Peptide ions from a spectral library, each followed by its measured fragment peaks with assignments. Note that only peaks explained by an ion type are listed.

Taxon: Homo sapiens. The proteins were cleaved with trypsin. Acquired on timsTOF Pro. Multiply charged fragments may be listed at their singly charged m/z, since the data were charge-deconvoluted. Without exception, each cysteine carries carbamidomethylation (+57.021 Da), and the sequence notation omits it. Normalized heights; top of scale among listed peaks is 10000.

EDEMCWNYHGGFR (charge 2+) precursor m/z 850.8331
- 356.107 [372] "b3-H2O"
- 374.118 [902] "b3"
- 379.208 [128] "y3"
- 436.230 [1605] "y4"
- 461.157 [158] "internal-CWN"
- 487.148 [152] "b4-H2O"
- 505.165 [296] "b4"
- 573.288 [1443] "y5"
- 637.193 [106] "a5"
- 647.186 [140] "b5-H2O"
- 664.276 [386] "y10++"
- 665.191 [417] "b5"
- 736.354 [1187] "y6"
- 965.306 [181] "b7"
- 1036.478 [1460] "y8"
- 1128.380 [107] "b8"
- 1196.510 [1624] "y9"
- 1265.443 [200] "b9"
- 1327.543 [169] "y10"
- 1456.590 [1102] "y11"
- 1553.599 [127] "y12-H2O"
- 1571.607 [265] "y12"
- 1700.663 [10000] "precursor"
Certainty: 0.99

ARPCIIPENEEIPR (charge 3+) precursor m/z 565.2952
- 272.174 [153] "y2"
- 341.146 [257] "internal-PEN"
- 373.137 [126] "internal-ENE"
- 483.731 [510] "y8-NH3++"
- 485.227 [1149] "b4"
- 514.299 [1378] "y4"
- 570.318 [782] "a5"
- 598.314 [5835] "b5"
- 643.341 [788] "y5"
- 683.399 [510] "a6"
- 711.396 [6001] "b6"
- 740.362 [370] "y6-NH3"
- 757.384 [1974] "y6"
- 886.438 [803] "y7"
- 966.446 [648] "y8-NH3"
- 983.482 [10000] "y8"
- 1051.540 [286] "b9"
- 1448.731 [1214] "y12-H2O"
Certainty: 0.99